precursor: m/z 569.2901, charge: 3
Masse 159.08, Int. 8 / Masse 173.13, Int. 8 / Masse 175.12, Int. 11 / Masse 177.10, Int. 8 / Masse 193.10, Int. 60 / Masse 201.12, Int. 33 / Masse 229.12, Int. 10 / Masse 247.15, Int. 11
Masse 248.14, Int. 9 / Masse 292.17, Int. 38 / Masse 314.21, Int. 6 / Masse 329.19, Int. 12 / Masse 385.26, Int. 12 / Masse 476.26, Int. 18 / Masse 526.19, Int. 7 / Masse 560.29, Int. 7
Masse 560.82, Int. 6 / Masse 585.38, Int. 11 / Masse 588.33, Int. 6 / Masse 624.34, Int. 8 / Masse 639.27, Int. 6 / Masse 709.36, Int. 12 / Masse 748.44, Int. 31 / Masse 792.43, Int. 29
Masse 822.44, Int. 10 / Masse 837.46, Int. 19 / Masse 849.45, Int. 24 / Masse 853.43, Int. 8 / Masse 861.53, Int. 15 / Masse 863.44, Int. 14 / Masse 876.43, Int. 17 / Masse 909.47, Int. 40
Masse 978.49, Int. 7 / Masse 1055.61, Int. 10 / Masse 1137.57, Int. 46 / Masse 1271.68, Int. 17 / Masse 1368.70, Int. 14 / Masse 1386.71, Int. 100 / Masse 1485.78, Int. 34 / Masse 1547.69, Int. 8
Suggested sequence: [Carbamidomethyl]-YVDSEGHLYTVPIR, 80%
Observed mass: 1704.848 Da
Interpreted peaks: 173.13: int(TV-28), 175.12: y1, 193.10: a1, 201.12: int(TV), 292.17: a2, 385.26: y3, 585.38: y5, 748.44: y6, 853.43: parent^2+, 861.53: y7, 1055.61: y9, 1271.68: y11, 1368.70: y12-18, 1386.71: y12, 1485.78: y13

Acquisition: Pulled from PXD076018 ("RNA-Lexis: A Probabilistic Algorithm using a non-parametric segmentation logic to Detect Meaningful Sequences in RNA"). The sample derives from Homo sapiens. Enzymatic digestion was performed using trypsin. Instrument of acquisition: Orbitrap Exploris 480. The peak lists were processed by MaxQuant, which moves fragments of known charge to their 1+ m/z.